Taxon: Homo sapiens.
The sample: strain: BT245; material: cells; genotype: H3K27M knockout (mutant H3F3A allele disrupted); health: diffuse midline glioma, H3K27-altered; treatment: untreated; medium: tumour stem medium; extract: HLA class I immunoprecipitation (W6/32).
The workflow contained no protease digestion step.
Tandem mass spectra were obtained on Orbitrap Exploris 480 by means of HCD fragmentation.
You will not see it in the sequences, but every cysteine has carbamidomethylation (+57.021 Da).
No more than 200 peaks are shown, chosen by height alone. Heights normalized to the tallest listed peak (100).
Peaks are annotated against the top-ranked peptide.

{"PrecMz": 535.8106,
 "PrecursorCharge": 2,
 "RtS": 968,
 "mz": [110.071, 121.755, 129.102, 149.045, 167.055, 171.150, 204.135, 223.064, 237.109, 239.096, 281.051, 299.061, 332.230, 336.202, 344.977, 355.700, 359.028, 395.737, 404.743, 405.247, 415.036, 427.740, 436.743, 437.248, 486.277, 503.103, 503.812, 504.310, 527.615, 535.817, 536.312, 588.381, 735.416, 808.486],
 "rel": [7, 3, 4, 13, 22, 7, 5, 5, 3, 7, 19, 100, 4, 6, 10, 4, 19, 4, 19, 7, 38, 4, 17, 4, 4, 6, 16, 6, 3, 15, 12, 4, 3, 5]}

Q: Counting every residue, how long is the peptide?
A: 9 residues in total.

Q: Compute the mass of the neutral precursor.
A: Evaluating 2 × (m/z − 1.00728) gives 1069.607 Da.

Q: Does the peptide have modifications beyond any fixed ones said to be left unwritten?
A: Yes. The peptide carries the following: oxidation on M4.

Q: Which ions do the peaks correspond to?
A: 204.135 y2, 332.230 y3, 588.381 y5, 735.416 y6, 436.743 y7²⁺, 486.277 y8²⁺, 336.202 b3, 129.102 y1-H2O, 404.743 y7-CH4SO²⁺, 171.150 a2, 503.812 precursor-CH4SO²⁺, 110.071 immonium H, 405.247 y7-CH4SO²⁺ isotope, 437.248 y7²⁺ isotope, 504.310 precursor-CH4SO²⁺ isotope

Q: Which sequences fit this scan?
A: VVHM[Oxidation]KQKGK (0.99)